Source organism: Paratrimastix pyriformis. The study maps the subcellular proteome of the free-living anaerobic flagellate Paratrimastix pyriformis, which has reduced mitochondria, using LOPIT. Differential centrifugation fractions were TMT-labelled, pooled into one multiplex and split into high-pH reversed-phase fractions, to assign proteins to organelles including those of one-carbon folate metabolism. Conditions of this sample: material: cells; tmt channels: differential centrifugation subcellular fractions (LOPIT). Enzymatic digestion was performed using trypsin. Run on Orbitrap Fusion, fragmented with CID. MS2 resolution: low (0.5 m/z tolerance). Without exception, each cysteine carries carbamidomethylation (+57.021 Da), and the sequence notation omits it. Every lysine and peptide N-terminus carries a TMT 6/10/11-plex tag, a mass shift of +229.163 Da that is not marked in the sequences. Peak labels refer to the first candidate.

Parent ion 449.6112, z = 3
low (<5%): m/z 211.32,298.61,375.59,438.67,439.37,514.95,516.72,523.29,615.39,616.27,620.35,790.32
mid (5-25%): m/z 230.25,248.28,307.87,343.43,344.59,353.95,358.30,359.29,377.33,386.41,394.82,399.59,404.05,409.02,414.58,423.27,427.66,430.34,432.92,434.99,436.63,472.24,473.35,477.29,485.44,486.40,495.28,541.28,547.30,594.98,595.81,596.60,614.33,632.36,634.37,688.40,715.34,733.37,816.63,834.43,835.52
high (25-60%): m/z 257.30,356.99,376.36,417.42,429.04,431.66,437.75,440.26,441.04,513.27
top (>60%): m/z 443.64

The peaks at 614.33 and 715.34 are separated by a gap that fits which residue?
gap=101.01; residue=threonine (T); residue mass=101.05

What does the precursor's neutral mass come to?
The value is 1345.812 Da, the product of (m/z − 1.00728) and 3.

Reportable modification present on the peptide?
No modifications to list.

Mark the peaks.
376.36 y1 +K
513.27 y2 +H
257.30 y2++
614.33 y3 +T
715.34 y4 +T
431.66 y5++ +F
386.41 b2 +GV
485.44 b3 +V
632.36 b4 +F
733.37 b5 +T
834.43 b6 +T
495.28 y2-H2O
477.29 b7-H2O++
307.87 y3++ or b4-H2O++
443.64 prec-H2O+++
377.33 y1 isotope
615.39 y3 isotope
835.52 b6 isotope

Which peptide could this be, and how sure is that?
{"GVVFTTHK": "firm, 99%"}

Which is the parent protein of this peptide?
Phospholipid/glycerol acyltransferase domain-containing protein (PAPYR_51, A0ABQ8UUR6), residues 79 to 86.